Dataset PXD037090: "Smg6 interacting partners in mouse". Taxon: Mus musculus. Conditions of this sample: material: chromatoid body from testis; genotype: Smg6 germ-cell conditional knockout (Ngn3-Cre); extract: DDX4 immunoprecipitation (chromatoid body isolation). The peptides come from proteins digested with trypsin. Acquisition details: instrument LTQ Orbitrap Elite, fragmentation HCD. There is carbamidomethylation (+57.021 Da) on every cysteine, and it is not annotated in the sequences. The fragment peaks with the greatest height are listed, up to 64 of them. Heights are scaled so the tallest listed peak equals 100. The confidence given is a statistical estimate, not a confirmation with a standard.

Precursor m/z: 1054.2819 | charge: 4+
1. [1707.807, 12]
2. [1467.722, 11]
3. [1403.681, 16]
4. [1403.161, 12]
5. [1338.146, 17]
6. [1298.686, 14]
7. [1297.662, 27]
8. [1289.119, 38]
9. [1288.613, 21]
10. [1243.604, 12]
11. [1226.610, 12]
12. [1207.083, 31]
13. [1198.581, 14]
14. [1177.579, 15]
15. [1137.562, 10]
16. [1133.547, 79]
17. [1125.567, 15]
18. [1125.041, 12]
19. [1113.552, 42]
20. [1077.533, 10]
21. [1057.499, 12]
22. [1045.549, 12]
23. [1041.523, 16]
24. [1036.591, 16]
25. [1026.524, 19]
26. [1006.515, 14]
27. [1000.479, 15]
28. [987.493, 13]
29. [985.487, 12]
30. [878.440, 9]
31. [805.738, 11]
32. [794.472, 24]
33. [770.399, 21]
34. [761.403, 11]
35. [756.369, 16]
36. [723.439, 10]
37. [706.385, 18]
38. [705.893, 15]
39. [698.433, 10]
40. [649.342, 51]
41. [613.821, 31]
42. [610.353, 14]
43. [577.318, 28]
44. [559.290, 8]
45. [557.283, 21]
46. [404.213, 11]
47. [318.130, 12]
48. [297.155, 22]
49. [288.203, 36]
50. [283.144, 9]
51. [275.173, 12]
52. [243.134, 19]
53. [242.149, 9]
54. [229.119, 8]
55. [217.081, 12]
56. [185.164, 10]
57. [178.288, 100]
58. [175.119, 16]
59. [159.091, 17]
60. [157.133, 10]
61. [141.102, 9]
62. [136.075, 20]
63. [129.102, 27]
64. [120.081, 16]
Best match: TDTWPKDVGILALEVYFPAQYVDQTDLEKFNNVEAGK, probability 0.90
Mods: none
Theoretical neutral mass: 4213.0896 Da
Matched intensity: 57%
Backbone bonds with an ion: 17 of 36
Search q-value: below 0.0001
Protein match: Hydroxymethylglutaryl-CoA synthase, mitochondrial (Hmgcs2, P54869)
Protein positions: 47-83
Observed mass: 4213.098 Da
Order not shown by the fragments: T1-D2, W4-G9, P18-Q20, Y21-V22, D23-E28, F30-V33, A35-K37
Assignments:
y20++: 1133.547
b12++: 649.342
b10+: 1113.552
y22++ M+1: 1289.119
b11++: 613.821
y21++: 1207.083
y1-H2O+: 129.102
b12+: 1297.662
internal-PAQ: 297.155
y22++: 1288.613
b14++: 770.399
b10++: 557.283
imm(Y): 136.075
internal-LE: 243.134
y23++: 1338.146
imm(W): 159.091
imm(F): 120.081
b13++: 705.893
b9+: 1000.479
internal-PKDVGI: 610.353
y21-NH3++: 1198.581
y9+: 1006.515
y15+: 1707.807
b3+: 318.130
y20-NH3++: 1125.041
b2+: 217.081
y17++: 985.487
y3+: 275.173
b14-H2O++: 761.403
y4+: 404.213
y8+: 878.440
internal-EV: 229.119
y10-H2O++: 559.290